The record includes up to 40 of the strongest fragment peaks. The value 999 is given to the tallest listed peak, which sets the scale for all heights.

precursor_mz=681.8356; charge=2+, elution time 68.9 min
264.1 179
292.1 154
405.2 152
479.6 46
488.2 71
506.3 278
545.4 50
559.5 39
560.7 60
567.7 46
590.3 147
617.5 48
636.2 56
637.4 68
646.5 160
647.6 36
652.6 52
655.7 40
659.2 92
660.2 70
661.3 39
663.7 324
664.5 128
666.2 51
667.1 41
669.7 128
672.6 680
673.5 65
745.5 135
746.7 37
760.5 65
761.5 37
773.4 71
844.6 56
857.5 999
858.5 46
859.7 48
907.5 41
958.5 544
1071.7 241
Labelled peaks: 590.3 -> y6 | 760.5 -> y8 +GL | 857.5 -> y9 +P | 958.5 -> y10 +T | 1071.7 -> y11 +I | 292.1 -> b2 +[Carbamidomethyl]-AY | 405.2 -> b3 +I | 506.3 -> b4 +T | 773.4 -> b7 +PGL | 488.2 -> b4-H2O | 264.1 -> a2 | 745.5 -> a7 | 672.6 -> precursor-H2O²⁺ | 761.5 -> y8 isotope | 858.5 -> y9 isotope
Sequence: [Carbamidomethyl]-AYITPGLGDAGDR (confidence 0.70)
Precursor neutral mass: 1361.657 Da

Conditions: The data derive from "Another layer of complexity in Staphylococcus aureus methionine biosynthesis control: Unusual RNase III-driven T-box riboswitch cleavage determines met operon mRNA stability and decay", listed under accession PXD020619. Taxonomy: Staphylococcus aureus subsp. aureus str. Newman. Digestion enzyme: trypsin. The spectra were recorded with CID fragmentation. Fragment m/z values are accurate only to about 0.5.